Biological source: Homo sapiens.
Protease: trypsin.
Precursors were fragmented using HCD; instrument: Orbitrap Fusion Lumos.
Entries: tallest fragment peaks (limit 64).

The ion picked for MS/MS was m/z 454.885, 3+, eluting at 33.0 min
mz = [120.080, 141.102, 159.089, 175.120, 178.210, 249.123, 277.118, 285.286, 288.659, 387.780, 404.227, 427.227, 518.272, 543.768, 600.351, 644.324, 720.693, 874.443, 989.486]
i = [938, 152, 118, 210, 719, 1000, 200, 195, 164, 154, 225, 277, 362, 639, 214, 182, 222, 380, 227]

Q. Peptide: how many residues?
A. The peptide has 10 residues.

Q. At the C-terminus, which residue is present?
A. Arginine (R)

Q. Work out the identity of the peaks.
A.
y1 +R	175.120
y3 +TQ	404.227
y4 +N	518.272
y6 +NK(+114.04)	874.443
y7 +D	989.486
y8^2 +P	543.768
b2 +FE	277.118
a2	249.123
imm. F	120.080

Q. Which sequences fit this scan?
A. FEPDNK(+114.04)NTQR, probability 99%

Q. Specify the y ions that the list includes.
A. y1, y3, y4, y6, y7 and y8.

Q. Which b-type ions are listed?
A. b2.